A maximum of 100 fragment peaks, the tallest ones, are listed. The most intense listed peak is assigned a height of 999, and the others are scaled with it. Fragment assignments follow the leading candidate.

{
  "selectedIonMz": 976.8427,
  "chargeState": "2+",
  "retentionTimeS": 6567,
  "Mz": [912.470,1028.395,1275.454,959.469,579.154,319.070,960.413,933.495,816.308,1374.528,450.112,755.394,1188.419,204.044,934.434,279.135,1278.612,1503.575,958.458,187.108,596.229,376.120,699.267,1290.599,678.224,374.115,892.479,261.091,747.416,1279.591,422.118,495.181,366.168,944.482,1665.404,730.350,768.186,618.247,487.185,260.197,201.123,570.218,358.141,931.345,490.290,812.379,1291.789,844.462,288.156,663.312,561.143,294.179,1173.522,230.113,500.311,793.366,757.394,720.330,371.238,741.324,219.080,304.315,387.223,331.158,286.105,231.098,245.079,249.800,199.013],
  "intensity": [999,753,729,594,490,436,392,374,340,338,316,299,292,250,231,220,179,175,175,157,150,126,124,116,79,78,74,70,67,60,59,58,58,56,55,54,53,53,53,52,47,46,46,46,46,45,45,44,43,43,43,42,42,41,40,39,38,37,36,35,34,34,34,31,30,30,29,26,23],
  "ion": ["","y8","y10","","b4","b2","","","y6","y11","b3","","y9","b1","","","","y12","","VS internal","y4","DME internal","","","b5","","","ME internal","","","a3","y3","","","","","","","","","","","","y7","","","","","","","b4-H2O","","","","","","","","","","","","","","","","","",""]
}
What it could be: {"(carb)-C(cam)DMEVSC(cam)PDGYTC(cam)C(cam)R": 0.99}
PTMs: carbamylation on the N-terminus, carbamidomethylation on C1, carbamidomethylation on C7, carbamidomethylation on C13 and carbamidomethylation on C14
Elemental formula: C73H113N23O30S5
Share of listed intensity explained: 47%
Species: Homo sapiens

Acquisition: Source organism: Homo sapiens. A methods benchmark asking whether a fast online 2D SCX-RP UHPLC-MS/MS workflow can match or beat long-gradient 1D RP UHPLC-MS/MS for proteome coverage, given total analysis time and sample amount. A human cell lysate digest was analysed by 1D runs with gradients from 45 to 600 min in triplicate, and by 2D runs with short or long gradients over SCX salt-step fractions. Human cell lysate tryptic digest; online SCX (homemade column, salt steps 5–500 mM plus flow-through) to trap to 50 cm EASY-Spray C18 RP UHPLC, or 1D RP gradients 45–600 min; Q Exactive DDA. The proteins had been digested by trypsin. Acquired with HCD fragmentation.